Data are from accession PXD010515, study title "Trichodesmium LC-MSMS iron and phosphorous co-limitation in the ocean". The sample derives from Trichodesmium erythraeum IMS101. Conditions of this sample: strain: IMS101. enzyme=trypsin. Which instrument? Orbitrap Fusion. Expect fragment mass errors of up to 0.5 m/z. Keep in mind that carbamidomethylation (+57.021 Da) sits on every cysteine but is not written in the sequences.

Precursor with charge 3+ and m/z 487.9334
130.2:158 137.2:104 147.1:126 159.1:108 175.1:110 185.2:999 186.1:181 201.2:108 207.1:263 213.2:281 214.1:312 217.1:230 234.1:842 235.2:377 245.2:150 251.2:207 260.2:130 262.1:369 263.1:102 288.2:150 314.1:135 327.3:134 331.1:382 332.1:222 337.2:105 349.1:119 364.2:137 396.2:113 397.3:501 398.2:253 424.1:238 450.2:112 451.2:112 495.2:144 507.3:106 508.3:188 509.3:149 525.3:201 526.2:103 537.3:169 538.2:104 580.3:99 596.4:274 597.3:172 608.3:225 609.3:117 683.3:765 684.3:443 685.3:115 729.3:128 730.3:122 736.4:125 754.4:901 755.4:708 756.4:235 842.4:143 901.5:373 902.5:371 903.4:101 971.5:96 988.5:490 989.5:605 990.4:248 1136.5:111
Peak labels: y1 +K 147.1 | y2 +L 260.2 | y3 +H 397.3 | y4 +Q 525.3 | y5 +A 596.4 | y6 +S 683.3 | y7 +A 754.4 | y8 +F 901.5 | y8^2 451.2 | y9 +S 988.5 | y9^2 495.2 | b2 +IV 213.2 | b3 +N 327.3 | y4-17 508.3 | y7-18 736.4 | y9-17 971.5 | a2 185.2 | y6 13C 684.3
Possible peptides:
1) IVNFSFASAQHLK - secure, 99%
Mods: none
Molecular formula: C68H104N18O18
Calculated mass: 1460.7776 Da
Precursor error: +0.5 ppm
Intensity explained: 39%
Bonds covered: 11 of 12
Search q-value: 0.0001
From protein: Dihydropteridine reductase (Tery_0696, Q118E3)
Residues: 134-146
Species: Trichodesmium erythraeum
Stretches of unproven order: I1-V2